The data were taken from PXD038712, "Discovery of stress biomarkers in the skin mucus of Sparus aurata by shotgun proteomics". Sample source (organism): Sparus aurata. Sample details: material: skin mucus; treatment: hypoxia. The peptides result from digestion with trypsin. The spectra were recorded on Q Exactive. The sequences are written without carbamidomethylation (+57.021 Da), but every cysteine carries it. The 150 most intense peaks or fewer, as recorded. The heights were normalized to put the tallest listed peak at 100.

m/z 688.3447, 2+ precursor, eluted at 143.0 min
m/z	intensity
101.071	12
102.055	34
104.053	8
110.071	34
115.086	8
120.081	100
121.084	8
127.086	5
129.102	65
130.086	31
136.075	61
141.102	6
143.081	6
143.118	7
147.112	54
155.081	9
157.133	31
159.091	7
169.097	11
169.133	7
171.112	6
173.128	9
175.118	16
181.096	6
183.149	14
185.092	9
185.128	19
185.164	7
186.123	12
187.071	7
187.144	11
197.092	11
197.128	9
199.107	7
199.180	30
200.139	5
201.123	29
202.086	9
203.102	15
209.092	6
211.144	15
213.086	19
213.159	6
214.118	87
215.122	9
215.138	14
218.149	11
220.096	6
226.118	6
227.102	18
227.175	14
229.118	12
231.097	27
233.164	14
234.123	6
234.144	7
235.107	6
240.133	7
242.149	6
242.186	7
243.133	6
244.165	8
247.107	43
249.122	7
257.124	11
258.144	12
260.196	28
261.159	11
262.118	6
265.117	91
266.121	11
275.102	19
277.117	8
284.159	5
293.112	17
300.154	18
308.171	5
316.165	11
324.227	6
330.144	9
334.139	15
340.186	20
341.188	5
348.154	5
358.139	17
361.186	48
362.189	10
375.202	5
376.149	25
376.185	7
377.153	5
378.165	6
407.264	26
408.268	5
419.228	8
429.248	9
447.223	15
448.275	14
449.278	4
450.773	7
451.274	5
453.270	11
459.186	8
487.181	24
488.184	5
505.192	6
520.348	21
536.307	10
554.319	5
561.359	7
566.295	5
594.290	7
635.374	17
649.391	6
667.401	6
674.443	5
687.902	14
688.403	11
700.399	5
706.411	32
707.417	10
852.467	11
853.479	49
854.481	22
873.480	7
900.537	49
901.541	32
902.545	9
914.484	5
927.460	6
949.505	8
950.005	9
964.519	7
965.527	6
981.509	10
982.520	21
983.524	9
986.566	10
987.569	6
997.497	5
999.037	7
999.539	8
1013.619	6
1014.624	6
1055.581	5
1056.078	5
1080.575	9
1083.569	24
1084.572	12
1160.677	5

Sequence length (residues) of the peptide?
It has 11 residues.

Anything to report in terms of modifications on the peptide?
No.

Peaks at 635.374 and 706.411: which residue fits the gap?
The two peaks differ by 71.037; this matches alanine (A), residue mass 71.037.

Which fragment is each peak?
147.112 y1 +K | 260.196 y2 +L | 407.264 y3 +F | 520.348 y4 +L | 635.374 y5 +D | 706.411 y6 +A | 853.479 y7 +F | 982.520 y8 +E | 1083.569 y9 +T | 293.112 b2 +EY | 129.102 y1-18 | 130.086 y1-17 | 242.186 y2-18 | 964.519 y8-18 | 275.102 b2-18 | 376.149 b3-18 | 505.192 b4-18 | 102.055 a1 | 265.117 a2 | 300.154 int(ADL) | 330.144 int(EFA-18) | 334.139 int(FAD) | 348.154 int(EFA) | 376.185 int(DLF) | 378.165 int(TEF) | 447.223 int(FADL) | 120.081 imm. F | 136.075 imm. Y | 121.084 imm. F+i | 266.121 a2+i | 377.153 b3-18+i | 408.268 y3+i | 707.417 y6+i | 854.481 y7+i | 965.527 y8-18+i | 983.524 y8+i | 1084.572 y9+i

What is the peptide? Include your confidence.
EYTEFADLFLK (prob. 99%)

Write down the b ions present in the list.
b2.

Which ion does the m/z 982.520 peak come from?
Identity of m/z 982.520: y8 - the last 8 residues (EFADLFLK), charge 1+.

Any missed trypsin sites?
No, none.

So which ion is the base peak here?
For m/z 120.081, the assignment is imm. F: the immonium ion of phenylalanine.